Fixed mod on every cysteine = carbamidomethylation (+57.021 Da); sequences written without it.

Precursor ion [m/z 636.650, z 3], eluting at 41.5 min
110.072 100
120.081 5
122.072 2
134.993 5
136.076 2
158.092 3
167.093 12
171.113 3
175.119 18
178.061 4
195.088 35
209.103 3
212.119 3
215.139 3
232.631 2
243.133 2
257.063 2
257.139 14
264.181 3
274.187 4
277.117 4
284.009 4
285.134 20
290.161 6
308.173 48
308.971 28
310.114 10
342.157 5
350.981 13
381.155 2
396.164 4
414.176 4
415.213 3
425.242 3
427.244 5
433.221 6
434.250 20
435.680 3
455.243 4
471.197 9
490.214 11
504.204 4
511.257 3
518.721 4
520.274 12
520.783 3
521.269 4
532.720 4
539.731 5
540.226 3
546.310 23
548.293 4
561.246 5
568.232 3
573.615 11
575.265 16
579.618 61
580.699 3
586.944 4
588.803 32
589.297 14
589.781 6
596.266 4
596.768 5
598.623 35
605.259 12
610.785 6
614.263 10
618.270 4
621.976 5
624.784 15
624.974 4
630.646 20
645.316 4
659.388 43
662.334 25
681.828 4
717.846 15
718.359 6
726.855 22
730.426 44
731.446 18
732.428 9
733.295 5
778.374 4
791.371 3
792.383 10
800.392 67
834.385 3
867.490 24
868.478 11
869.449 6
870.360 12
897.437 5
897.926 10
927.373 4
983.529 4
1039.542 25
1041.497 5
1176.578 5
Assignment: IGHFEFHGDHALLCVR
Probability correct: 0.99
Other candidates: none in contention
Modifications: only the fixed ones | Calculated mass: 1906.9261 Da | Intensity explained: 28% | Protein: Integral membrane protein GPR180 (GPR180, Q86V85) | Position in protein: 42-57 | Observed mass: 1906.928 Da | Order not fixed by the main ion series: E5-F6, H7-D9, H10-A11, L12-C14
Matched peaks: y1 = 175.119 | y2 = 274.187 | y7 = 868.478 | y10++ = 589.297 | y15++ = 897.926 | b2 = 171.113 | b3 = 308.173 | b4 = 455.243 | b11++ = 624.784 | y1-NH3 = 158.092 | y3-NH3++ = 209.103 | y12-H2O++ = 718.359 | y13-NH3++ = 792.383 | b3-H2O = 290.161 | a4 = 427.244 | prec-H2O+++ = 630.646 | int HGD = 310.114 | int GHF = 342.157 | int GDHA = 381.155 | int HFE-H2O = 396.164 | int HFE = 414.176 | int GHFE = 471.197 | int HFEF = 561.246 | imm(H) = 110.072 | imm(F) = 120.081

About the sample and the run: The sample originates from Homo sapiens. The proteins had been digested by trypsin. Fragmentation type: HCD.